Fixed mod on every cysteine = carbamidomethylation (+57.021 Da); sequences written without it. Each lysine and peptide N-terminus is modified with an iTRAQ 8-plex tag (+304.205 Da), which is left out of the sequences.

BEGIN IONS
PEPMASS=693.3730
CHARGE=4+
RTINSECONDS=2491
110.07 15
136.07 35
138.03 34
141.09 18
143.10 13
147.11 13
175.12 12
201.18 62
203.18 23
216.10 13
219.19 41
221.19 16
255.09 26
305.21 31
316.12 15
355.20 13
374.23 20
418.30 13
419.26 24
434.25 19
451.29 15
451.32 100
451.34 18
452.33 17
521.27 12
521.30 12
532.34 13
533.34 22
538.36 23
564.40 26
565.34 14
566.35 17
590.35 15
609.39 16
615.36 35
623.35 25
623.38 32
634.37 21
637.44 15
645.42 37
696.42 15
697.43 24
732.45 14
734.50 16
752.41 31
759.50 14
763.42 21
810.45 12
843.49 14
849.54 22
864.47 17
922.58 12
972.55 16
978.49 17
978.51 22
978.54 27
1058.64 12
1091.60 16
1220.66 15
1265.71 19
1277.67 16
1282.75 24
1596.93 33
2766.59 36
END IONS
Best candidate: ESLETNLEGLTVDEAIEGN[+0.9840]K 0.70; alternatively ESLETNLEGLTVDEALEGN[+0.9840]K 0.30
Precursor neutral mass: 2769.463 Da
Peak identities (first sequence): 434.25 -> b1+; 451.32 -> y1+; 521.30 -> b2+; 566.35 -> y2+; 623.38 -> y3+; 634.37 -> b3+; 752.41 -> y4+; 763.42 -> b4+; 864.47 -> b5+; 978.51 -> b6+; 1091.60 -> b7+; 1220.66 -> b8+; 1277.67 -> b9+

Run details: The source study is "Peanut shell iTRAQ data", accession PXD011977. Sample organism: Arachis hypogaea. Sample conditions: run type: fraction series; material: shell; extract: high-pH reversed-phase peptide fraction; itraq channels: mixed treatment conditions. The proteins underwent trypsin digestion. Note that the instrument was TripleTOF 5600.